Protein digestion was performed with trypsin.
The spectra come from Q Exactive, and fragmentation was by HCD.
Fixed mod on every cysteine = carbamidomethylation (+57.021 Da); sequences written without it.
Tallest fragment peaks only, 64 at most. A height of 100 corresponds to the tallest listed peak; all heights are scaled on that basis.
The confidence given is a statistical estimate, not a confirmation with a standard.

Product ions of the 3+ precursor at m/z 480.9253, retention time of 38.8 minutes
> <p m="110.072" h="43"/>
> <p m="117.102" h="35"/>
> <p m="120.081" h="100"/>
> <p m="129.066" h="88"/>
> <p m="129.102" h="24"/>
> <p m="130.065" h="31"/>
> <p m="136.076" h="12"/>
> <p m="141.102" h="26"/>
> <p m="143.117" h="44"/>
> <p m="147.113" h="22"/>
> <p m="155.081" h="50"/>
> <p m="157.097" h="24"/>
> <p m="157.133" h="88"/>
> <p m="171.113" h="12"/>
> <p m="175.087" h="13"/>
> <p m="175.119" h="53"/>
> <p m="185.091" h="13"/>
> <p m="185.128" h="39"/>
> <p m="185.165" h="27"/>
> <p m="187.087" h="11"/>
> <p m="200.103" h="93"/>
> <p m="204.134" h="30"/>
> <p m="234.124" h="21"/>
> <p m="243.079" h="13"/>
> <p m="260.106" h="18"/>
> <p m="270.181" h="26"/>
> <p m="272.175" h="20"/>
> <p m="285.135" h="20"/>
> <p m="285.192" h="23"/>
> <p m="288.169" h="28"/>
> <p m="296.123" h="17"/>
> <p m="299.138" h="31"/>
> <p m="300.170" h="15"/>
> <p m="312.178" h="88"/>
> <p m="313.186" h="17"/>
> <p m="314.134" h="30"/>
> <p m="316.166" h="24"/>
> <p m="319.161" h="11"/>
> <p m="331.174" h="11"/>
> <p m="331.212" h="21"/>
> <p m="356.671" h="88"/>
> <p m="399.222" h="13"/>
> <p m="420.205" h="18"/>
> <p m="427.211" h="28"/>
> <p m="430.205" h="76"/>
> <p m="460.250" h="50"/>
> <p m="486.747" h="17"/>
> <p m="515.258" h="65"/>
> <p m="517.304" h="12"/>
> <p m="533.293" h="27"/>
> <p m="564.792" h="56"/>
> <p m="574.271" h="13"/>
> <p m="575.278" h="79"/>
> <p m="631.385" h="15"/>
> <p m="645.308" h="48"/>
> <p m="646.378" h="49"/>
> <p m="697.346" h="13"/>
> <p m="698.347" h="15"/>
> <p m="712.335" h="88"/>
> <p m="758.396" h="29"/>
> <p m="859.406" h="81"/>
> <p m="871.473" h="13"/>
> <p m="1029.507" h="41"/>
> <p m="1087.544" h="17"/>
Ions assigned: 175.119: y1 +R; 331.212: y3 +GV; 460.250: y4 +E; 575.278: y5 +D; 712.335: y6 +H; 356.671: y6^2; 859.406: y7 +F; 430.205: y7^2; 486.747: y8^2 +I; 1029.507: y9 +G; 515.258: y9^2; 564.792: y10^2 +V; 129.066: b2 +GA; 200.103: b3 +A; 313.186: b4 +I; 285.192: a4; 129.102: int(VG-28); 143.117: int(GI-28); 157.097: int(VG); 157.133: int(AI-28); 171.113: int(GI); 185.128: int(AI); 270.181: int(IVG); 285.135: int(FH); 110.072: Imm-H; 120.081: Imm-F
First choice: GAAIVGIFHDEGVR (confident)
Modifications: none
Monoisotopic mass: 1439.7521 Da
Precursor error: +1.4 ppm
Share of listed intensity explained: 60%
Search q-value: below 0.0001
Precursor neutral mass: 1439.754 Da